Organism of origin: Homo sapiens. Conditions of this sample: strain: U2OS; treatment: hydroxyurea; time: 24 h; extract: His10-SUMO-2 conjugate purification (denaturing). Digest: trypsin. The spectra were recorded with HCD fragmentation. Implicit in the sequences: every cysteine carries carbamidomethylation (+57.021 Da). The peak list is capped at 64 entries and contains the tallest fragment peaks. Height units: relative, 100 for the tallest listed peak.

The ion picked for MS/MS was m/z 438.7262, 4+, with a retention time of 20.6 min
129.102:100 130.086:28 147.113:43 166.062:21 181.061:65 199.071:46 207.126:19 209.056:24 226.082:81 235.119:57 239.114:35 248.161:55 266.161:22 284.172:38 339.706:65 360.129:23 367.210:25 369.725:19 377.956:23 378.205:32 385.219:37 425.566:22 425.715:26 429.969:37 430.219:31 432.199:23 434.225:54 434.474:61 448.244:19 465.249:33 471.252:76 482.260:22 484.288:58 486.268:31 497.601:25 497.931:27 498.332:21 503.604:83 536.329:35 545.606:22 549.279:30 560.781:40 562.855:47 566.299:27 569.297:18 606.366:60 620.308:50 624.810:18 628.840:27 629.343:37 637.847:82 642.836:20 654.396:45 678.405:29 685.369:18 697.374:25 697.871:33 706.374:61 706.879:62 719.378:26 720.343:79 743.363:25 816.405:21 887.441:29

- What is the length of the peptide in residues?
  Its length is 14 residues.

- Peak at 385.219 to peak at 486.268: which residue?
  The residue matching the gap of 101.049 is threonine (T), residue mass 101.048.

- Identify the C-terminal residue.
  Lysine (K).

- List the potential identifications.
  ENPHVRYIEQTHTK
Assignment confidence: 99%
Alternatives: none in contention

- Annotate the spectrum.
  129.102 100 y1-H2O
130.086 28 y1-NH3
147.113 43 y1
166.062 21 unassigned
181.061 65 unassigned
199.071 46 unassigned
207.126 19 unassigned
209.056 24 unassigned
226.082 81 b2-H2O
235.119 57 unassigned
239.114 35 unassigned
248.161 55 y2
266.161 22 unassigned
284.172 38 unassigned
339.706 65 unassigned
360.129 23 unassigned
367.210 25 y3-H2O
369.725 19 unassigned
377.956 23 y12⁴⁺
378.205 32 y12⁴⁺ 13C
385.219 37 y3
425.566 22 y10³⁺
425.715 26 unassigned
429.969 37 unassigned
430.219 31 unassigned
432.199 23 unassigned
434.225 54 p-H2O⁴⁺
434.474 61 p-NH3⁴⁺
448.244 19 unassigned
465.249 33 unassigned
471.252 76 y11³⁺
482.260 22 unassigned
484.288 58 unassigned
486.268 31 y4
497.601 25 unassigned
497.931 27 unassigned
498.332 21 unassigned
503.604 83 y12³⁺
536.329 35 unassigned
545.606 22 unassigned
549.279 30 unassigned
560.781 40 b9-H2O²⁺
562.855 47 unassigned
566.299 27 unassigned
569.297 18 unassigned
606.366 60 unassigned
620.308 50 unassigned
624.810 18 b10-H2O²⁺
628.840 27 y10-H2O²⁺
629.343 37 y10-H2O²⁺ 13C
637.847 82 y10²⁺
642.836 20 unassigned
654.396 45 unassigned
678.405 29 unassigned
685.369 18 unassigned
697.374 25 y11-H2O²⁺
697.871 33 y11-H2O²⁺ 13C
706.374 61 y11²⁺
706.879 62 y11²⁺ 13C
719.378 26 unassigned
720.343 79 unassigned
743.363 25 y6
816.405 21 unassigned
887.441 29 unassigned